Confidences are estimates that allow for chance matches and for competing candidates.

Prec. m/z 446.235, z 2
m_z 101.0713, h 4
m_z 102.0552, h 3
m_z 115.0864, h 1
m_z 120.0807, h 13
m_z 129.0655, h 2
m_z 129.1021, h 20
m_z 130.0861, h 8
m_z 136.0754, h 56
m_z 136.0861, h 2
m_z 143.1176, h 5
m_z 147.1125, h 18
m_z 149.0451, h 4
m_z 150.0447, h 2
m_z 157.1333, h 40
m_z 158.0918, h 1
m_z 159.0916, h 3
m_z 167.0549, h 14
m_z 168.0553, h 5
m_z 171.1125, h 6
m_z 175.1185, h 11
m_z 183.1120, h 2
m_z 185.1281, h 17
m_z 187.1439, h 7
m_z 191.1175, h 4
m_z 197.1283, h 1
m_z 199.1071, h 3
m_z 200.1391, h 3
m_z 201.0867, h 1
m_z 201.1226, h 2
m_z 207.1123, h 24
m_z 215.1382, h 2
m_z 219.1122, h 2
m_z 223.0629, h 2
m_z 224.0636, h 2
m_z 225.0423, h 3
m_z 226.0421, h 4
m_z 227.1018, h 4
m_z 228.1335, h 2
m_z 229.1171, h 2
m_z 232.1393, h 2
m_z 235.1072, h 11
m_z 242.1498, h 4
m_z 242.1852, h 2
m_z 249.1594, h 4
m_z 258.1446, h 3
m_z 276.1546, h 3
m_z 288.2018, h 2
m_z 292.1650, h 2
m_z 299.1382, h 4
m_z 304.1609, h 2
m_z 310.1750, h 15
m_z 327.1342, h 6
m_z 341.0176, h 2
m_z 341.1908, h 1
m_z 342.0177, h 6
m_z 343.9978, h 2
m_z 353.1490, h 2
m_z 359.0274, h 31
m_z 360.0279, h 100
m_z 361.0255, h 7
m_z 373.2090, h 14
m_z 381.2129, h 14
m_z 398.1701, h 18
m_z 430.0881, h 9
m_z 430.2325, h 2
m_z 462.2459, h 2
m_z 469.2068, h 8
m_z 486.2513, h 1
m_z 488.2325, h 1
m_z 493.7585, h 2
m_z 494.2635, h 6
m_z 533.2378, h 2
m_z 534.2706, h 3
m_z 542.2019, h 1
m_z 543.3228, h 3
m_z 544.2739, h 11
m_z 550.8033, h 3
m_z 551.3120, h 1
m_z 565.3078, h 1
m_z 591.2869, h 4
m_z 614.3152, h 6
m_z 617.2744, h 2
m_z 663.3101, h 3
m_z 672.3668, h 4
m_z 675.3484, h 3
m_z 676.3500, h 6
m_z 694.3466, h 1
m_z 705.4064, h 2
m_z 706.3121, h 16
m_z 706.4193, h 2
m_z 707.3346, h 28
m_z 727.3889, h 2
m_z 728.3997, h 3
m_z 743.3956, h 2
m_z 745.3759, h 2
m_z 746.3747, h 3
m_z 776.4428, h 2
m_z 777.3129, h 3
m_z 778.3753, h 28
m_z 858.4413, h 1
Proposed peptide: IAYYAYK
Match confidence: confident
Modified residues: none; Chemical formula: C45H62N8O11; Calculated mass: 890.4538 Da; Explained intensity: 38%; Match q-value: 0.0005; Protein's organism: Marchantia polymorpha; Precursor neutral mass: 890.455 Da; Order taken from the database: none
Explained peaks:
129.1021	y1-18
130.0861	y1-17
136.0754	imm Y
147.1125	y1
157.1333	a2
185.1281	b2
292.1650	y2-18
310.1750	y2
381.2129	y3
398.1701	internal-AYY
469.2068	internal-AYYA
544.2739	y4
707.3346	y5
778.3753	y6
Looks chimeric with: AYIGALKEDPEK, 3+, precursor 445.24. Ions: b2 235.1072, y2 276.1546, y3 373.2090, y4 488.2325, y5 617.2744, y6 745.3759

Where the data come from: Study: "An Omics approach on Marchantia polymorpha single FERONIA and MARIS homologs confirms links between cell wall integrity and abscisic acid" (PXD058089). Sampled organism(s): Marchantia polymorpha. Sample details: run type: fraction series; material: thallus with rhizoids; pooled conditions: Tak-1, Tak-2, Mpfer-1, Mpmri-1; extract: strong cation exchange fractionation; fraction: SCX fraction 7. Digest: trypsin. MS instrument: Q Exactive Plus | fragmentation: HCD.